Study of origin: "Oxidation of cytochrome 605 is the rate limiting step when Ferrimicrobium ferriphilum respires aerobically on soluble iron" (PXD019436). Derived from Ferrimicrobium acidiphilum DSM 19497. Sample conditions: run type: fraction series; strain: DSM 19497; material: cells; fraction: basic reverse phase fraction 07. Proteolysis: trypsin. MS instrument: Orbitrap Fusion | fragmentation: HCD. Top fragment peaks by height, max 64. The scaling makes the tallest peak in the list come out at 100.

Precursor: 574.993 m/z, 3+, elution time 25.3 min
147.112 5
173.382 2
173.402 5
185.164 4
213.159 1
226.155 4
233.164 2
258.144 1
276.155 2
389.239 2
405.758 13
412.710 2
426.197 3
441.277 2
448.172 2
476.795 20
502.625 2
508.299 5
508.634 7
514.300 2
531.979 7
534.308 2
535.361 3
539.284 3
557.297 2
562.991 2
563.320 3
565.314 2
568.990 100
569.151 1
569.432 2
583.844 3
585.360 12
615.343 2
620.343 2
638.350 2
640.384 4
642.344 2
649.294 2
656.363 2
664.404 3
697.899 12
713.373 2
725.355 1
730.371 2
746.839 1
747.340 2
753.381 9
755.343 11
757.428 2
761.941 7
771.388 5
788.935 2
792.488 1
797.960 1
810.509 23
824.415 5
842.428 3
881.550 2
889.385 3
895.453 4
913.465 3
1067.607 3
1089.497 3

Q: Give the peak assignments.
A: 147.11 -> y1; 185.16 -> internal-LV-CO; 213.16 -> internal-LV; 226.16 -> internal-PK; 258.14 -> y2-H2O; 276.16 -> y2; 389.24 -> y3; 405.76 -> y7++; 412.71 -> b8-H2O++; 426.20 -> b4-H2O; 441.28 -> y8++; 476.80 -> y9++; 508.30 -> y14+++; 508.63 -> y14+++ 13C; 531.98 -> y15+++; 534.31 -> y10++; 535.36 -> internal-PKPVL; 539.28 -> b5-H2O; 557.30 -> b5; 568.99 -> precursor-H2O+++; 583.84 -> y11++; 585.36 -> y5; 638.35 -> b6-H2O; 640.38 -> y12++; 656.36 -> b6; 664.40 -> internal-PKPVLE; 697.90 -> y13++; 753.38 -> b7-H2O; 761.94 -> y14++; 771.39 -> b7; 788.94 -> b15++; 792.49 -> y7-H2O; 810.51 -> y7; 824.42 -> b8-H2O; 842.43 -> b8; 881.55 -> y8; 895.45 -> b9-H2O; 913.47 -> b9; 1067.61 -> y10

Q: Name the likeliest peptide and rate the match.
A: EAKDLVDAAPKPVLEK, probability 99%